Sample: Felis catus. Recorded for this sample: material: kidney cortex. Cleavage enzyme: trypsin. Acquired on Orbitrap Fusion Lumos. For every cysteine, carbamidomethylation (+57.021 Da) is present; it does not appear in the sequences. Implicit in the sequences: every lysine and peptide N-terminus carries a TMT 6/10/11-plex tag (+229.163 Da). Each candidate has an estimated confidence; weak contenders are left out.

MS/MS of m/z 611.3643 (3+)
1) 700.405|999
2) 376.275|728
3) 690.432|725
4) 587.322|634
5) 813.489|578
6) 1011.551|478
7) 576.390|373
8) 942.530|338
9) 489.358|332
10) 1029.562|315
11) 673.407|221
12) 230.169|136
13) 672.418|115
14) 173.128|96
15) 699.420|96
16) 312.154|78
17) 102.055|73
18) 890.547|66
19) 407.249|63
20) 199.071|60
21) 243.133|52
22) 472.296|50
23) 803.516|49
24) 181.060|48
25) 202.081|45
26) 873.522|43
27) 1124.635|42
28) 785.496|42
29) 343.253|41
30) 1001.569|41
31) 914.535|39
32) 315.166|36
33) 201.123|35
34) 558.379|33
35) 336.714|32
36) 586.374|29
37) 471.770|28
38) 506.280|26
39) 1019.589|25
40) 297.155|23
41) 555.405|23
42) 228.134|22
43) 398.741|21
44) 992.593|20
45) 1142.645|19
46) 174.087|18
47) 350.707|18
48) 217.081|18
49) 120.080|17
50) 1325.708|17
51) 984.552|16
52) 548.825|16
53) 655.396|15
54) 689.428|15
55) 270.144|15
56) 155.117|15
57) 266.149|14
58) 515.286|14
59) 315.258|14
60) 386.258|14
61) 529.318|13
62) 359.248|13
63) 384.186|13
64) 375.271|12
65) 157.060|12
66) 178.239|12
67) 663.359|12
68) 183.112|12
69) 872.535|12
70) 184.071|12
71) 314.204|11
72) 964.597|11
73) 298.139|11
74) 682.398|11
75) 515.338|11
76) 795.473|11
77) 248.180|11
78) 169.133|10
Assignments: 376.275 is y1 +K, 489.358 is y2 +I, 576.390 is y3 +S, 690.432 is y4 +N, 803.516 is y5 +I, 890.547 is y6 +S, 1019.589 is y7 +E, 343.253 is b1 +L, 472.296 is b2 +E, 587.322 is b3 +D, 700.405 is b4 +I, 813.489 is b5 +L, 942.530 is b6 +E, 1029.562 is b7 +S, 1142.645 is b8 +I, 359.248 is y1-NH3, 558.379 is y3-H2O, 672.418 is y4-H2O, 673.407 is y4-NH3, 336.714 is y4-H2O++, 872.535 is y6-H2O, 873.522 is y6-NH3, 682.398 is b4-H2O, 795.473 is b5-H2O, 1011.551 is b7-H2O, 1124.635 is b8-H2O, 1325.708 is b10-H2O, 315.258 is a1, 785.496 is a5, 914.535 is a6, 1001.569 is a7, 173.128 is int. SI-CO, 174.087 is int. NS-CO, 183.112 is int. SI-H2O, 184.071 is int. NS-H2O, 199.071 is int. ES-H2O, 201.123 is int. SI, 202.081 is int. NS, 217.081 is int. ES, 228.134 is int. IN, 243.133 is int. LE, 297.155 is int. SIN-H2O, 315.166 is int. SIN, 102.055 is immonium E, 230.169 is intact tag
Proposed sequence: LEDILESINSIK (confident, 99%)
Molecular formula: C76[13C]8H144N16[15N]2O26; Calculated monoisotopic mass: 1831.0708 Da; Precursor mass error: +0.1 ppm; Matched intensity: 91%; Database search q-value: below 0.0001; Protein: GOLD domain-containing protein (TMED5, A0ABI7XS78); Residues: 153-164; Species: Felis catus; Observed mass: 1831.071 Da; Stretches of unproven order: none